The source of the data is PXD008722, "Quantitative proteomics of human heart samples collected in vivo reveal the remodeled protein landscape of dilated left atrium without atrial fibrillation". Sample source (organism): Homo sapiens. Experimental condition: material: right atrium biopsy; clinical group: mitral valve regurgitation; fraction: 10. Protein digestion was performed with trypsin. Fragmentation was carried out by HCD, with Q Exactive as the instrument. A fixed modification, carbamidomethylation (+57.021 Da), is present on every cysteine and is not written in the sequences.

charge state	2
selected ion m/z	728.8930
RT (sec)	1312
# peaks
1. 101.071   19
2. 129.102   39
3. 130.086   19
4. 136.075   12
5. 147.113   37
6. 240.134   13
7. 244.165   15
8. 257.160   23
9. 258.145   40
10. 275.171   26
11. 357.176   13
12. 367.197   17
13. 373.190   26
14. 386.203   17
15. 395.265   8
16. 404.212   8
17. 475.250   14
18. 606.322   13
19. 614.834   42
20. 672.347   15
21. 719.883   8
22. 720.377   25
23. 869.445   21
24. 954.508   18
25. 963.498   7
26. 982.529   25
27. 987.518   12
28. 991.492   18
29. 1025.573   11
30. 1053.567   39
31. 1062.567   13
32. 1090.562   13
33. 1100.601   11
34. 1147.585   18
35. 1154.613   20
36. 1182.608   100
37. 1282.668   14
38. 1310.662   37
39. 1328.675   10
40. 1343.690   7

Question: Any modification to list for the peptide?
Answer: Modifications to report: none.

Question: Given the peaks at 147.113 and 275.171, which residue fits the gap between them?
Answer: The residue matching the gap of 128.058 is glutamine (Q), residue mass 128.059.

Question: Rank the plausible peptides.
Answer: IDQLNRELAEQK - 99%

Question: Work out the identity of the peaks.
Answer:
  101.071 Q immonium
  129.102 y(1)-H2O
  130.086 y(1)-NH3
  147.113 y(1)
  257.160 y(2)-H2O
  258.145 y(2)-NH3
  275.171 y(2)
  357.176 b(3)
  386.203 y(3)-H2O
  404.212 y(3)
  475.250 y(4)
  606.322 y(10)-NH3(2+)
  614.834 y(10)(2+)
  672.347 y(11)(2+)
  719.883 precursor-H2O(2+)
  720.377 precursor-NH3(2+)
  869.445 b(7)
  982.529 b(8)
  987.518 y(8)
  1025.573 a(9)
  1053.567 b(9)
  1100.601 y(9)
  1154.613 a(10)
  1182.608 b(10)
  1282.668 a(11)
  1310.662 b(11)
  1343.690 y(11)

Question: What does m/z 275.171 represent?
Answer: It is y(2) at m/z 275.171: the last 2 residues (QK), charge 1+.

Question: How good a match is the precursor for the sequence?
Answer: With a calculated m/z of 728.8914, the error comes to +2.3 ppm.

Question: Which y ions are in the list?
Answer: y1, y2, y3, y4, y8, y9, y10 and y11.